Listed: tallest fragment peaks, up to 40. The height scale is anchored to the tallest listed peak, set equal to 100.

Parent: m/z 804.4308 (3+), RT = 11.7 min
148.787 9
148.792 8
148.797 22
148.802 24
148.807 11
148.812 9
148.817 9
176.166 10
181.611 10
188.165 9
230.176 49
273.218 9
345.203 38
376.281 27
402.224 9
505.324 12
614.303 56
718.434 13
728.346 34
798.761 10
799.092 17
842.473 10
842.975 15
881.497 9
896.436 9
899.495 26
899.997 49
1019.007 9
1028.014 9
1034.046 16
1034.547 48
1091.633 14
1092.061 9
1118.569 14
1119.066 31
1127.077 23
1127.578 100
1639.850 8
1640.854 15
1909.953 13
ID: [+229.1629]-DGPDNPANGPRPLYNVEK[+229.1629]
Match confidence: almost certain
Other candidates: n/a
Chemical formula: C100[13C]8H169N27[15N]2O33
Calculated mass: 2410.2647 Da
Share of listed intensity explained: 44%
Bonds covered: 10 of 17
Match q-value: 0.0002
Protein: Membrane protein insertase YidC (yidC, P65625)
Measured neutral mass: 2410.271 Da
Residues the ladder does not order: P3-D4, P6-A7, N8-R11, P12-L13, N15-V16
Peak labels:
614.30  b_4
900.00  y_14²⁺ M+1
345.20  b_1
728.35  b_5
376.28  y_1
899.50  y_14²⁺
799.09  prec-NH3³⁺ M+1
1034.05  y_17²⁺
842.98  y_13²⁺ M+1
1091.63  y_7
718.43  y_4
505.32  y_2
798.76  prec-NH3³⁺
842.47  y_13²⁺
402.22  b_2
881.50  y_5
896.44  b_7

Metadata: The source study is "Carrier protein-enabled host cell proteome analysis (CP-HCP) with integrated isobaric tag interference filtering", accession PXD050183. Sample from Escherichia coli. Proteins were proteolysed with trypsin. Mass spectrometer: Orbitrap Fusion. Fragmentation method: HCD.